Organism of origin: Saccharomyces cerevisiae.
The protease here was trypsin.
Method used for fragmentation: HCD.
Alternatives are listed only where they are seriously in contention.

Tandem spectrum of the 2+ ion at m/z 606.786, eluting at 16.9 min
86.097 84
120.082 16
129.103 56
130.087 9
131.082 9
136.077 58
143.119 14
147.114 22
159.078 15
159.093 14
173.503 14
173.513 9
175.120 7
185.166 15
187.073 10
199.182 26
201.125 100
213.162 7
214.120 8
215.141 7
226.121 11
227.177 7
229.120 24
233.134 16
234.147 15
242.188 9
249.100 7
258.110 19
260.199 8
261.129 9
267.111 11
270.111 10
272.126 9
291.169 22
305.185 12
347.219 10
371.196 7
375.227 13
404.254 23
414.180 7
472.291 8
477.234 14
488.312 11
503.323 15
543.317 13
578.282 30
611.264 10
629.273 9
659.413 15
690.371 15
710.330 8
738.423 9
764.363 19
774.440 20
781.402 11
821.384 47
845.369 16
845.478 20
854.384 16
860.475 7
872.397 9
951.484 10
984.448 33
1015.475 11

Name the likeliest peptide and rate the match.
- DIYGWTGDASK 0.99

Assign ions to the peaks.
86.097 -> L/I immonium, 129.103 -> y1-H2O, 130.087 -> y1-NH3, 131.082 -> int TG-CO, 136.077 -> Y immonium, 147.114 -> y1, 159.078 -> int TG, 159.093 -> W immonium, 187.073 -> int DA, 201.125 -> a2, 229.120 -> b2, 234.147 -> y2, 305.185 -> y3, 477.234 -> y5, 578.282 -> y6, 764.363 -> y7, 821.384 -> y8, 984.448 -> y9

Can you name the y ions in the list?
y1, y2, y3, y5, y6, y7, y8 and y9.

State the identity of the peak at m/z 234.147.
Assignment for m/z 234.147: y2, i.e. the last 2 residues (SK), charge 1+.

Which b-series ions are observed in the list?
b2.

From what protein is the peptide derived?
Hexokinase-1 (HXK1, P04806), residues 437 to 447.